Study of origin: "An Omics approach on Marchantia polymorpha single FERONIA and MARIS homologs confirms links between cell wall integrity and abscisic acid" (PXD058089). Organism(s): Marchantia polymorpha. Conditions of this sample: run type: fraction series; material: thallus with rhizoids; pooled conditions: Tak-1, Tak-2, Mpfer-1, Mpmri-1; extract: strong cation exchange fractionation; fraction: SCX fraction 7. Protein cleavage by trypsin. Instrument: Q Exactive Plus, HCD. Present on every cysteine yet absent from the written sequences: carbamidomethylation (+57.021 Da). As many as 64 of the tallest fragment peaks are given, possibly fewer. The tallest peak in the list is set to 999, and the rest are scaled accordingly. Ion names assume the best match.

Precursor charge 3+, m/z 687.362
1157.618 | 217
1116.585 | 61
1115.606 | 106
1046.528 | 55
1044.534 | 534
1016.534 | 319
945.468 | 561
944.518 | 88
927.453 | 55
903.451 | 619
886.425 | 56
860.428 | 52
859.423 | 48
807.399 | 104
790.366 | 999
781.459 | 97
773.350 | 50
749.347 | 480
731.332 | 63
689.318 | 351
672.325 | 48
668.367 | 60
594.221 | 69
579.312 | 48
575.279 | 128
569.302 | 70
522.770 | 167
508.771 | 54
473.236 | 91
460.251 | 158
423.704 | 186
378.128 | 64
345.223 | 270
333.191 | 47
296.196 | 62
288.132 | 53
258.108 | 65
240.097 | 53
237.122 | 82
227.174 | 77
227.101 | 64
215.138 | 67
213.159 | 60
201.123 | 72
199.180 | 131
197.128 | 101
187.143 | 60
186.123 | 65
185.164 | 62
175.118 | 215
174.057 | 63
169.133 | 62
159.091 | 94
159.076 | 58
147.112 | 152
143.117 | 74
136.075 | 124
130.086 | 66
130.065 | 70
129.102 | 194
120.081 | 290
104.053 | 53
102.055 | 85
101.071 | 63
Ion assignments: 175.118 y1 +R | 345.223 y3 +GI | 460.251 y4 +D | 575.279 y5 +D | 689.318 y6 +N | 790.366 y7 +T | 903.451 y8 +I | 1016.534 y9 +L | 508.771 y9(2+) | 1115.606 y10 +V | 749.347 b7 | 423.704 b8(2+) +P | 945.468 b9 +V | 473.236 b9(2+) | 1044.534 b10 +V | 522.770 b10(2+) | 1157.618 b11 +L | 579.312 b11(2+) | 886.425 y8-NH3 | 731.332 b7-H2O | 927.453 b9-H2O | 169.133 PV-CO internal | 185.164 VL-CO internal | 187.143 IT-CO internal | 197.128 PV internal | 199.180 LI-CO internal | 201.123 SL internal | 213.159 VL internal | 215.138 IT internal | 227.174 LI internal | 296.196 PVV internal | 104.053 immonium M
Proposed sequence: KSMDSSLPVVLITNDDGIR
Confidence: 99%
Alternative assignments: none
Formula: C87H150N24O31S
Bond coverage: 11 of 18
Protein match: Survival protein SurE-like phosphatase/nucleotidase domain-containing protein (AXG93_2931s1500, A0A176VVX2)
Species: Marchantia polymorpha
Residues the ladder does not order: K1-L7, G17-I18